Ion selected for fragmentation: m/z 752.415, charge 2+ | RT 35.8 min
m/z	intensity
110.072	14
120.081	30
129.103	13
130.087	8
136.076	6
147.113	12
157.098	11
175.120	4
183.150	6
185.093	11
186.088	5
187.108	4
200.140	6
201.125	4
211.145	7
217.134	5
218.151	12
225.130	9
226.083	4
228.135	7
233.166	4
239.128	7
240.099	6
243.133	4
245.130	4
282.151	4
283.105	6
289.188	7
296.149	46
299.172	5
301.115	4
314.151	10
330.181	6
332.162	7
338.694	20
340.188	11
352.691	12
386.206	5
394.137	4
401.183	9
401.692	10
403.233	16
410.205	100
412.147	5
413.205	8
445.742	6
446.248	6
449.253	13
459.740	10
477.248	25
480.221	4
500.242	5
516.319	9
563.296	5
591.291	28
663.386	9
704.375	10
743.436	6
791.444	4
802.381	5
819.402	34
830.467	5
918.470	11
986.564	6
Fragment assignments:
120.08	F immonium
129.10	y1-H2O
130.09	y1-NH3
147.11	y1
157.10	a2
185.09	b2
200.14	y2-H2O
201.13	y2-NH3
218.15	y2
314.15	b3-H2O
332.16	b3
401.18	b4-H2O
743.44	y7
830.47	y8
986.56	y10
ID: SPFSVGVSPSLDLAK 99%
Modifications: none
Matched intensity: 22%
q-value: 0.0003
Protein match: Filamin A (FLNA, A0A286XNP9)
Protein's organism: Cavia porcellus
Measured neutral mass: 1502.815 Da
Residues the ladder does not order: S1-P2, S4-V5, G6-V7, P9-L13

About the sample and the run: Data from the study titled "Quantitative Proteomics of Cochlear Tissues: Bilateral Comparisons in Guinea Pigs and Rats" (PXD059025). The study covers Rattus norvegicus and Cavia porcellus. The sample: run type: fraction series; material: cochlea (whole tissue); health: healthy; extract: SDS-PAGE in-gel trypsin digest; fraction: gel slice 2. The digest was prepared with trypsin. The instrument in this experiment was Q Exactive; ions were fragmented by HCD.